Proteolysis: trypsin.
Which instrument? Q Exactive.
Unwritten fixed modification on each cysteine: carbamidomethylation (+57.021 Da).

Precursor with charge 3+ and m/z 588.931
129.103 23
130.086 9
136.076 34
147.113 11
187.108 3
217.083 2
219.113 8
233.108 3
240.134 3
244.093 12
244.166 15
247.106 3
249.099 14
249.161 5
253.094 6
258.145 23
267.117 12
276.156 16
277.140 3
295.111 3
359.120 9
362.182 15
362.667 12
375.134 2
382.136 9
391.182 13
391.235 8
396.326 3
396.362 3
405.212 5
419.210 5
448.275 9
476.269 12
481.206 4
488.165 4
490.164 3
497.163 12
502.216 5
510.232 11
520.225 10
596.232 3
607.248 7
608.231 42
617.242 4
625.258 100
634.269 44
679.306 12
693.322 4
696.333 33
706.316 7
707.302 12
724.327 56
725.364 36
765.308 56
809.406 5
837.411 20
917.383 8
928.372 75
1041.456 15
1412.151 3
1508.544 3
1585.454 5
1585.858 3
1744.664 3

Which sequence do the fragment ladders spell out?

Precursor: m/z 588.931; charge: 3+; neutral mass: 1763.771 Da.

The y ladder begins at 19.018 (water plus a proton) and is read from the C-terminus:
y1 147.113: +128.095 = K
y2 276.156: +129.043 = E
y3 391.182: +115.026 = D
y4 520.225: +129.043 = E
y5 634.269: +114.044 = N
y6 765.308: +131.039 = M
y7 928.372: +163.064 = Y
y8 1041.456: +113.084 = L/I
From the final y ion to the full peptide (MH+): 723.32 = residues not identified by this step

b ladder (N-terminus first), start = proton (1.007):
b? 510.232: +509.225 = residues not identified by this step
b? 625.258: +115.026 = D
b? 724.327: +99.069 = V
b? 837.411: +113.084 = L/I

Reading, N- to C-terminus: [509.225]DVLYMNEDEK (unresolved stretches are given as masses). L stands for leucine or isoleucine, which have the same mass.

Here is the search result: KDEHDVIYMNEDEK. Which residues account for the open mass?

- KDEH: calculated 509.223, observed 509.225
Peptide mass: 1763.767 Da (calculated).

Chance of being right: 0.99
Fragment annotation: 625.258 (b5) | 928.372 (y7) | 724.327 (b6) | 765.308 (y6) | 634.269 (y5) | 608.231 (b5-NH3) | 136.076 (immonium Y) | 696.333 (a6) | 258.145 (y2-H2O) | 129.103 (y1-H2O) | 837.411 (b7) | 276.156 (y2) | 1041.456 (y8) | 391.182 (y3) | 497.163 (internal-DEHD) | 707.302 (b6-NH3) | 244.093 (internal-NE) | 362.667 (b6++) | 267.117 (internal-YM-CO) | 147.113 (y1) | 510.232 (b4) | 520.225 (y4) | 382.136 (internal-DEH) | 130.086 (y1-NH3) | 359.120 (internal-NED) | 706.316 (b6-H2O) | 607.248 (b5-H2O) | 253.094 (internal-HD) | 502.216 (y4-H2O) | 419.210 (b7++) | 617.242 (y5-NH3) | 488.165 (internal-NEDE) | 481.206 (internal-EHDV) | 247.106 (b4-NH3++) | 295.111 (internal-YM) | 490.164 (internal-MNED) | 375.134 (internal-MNE)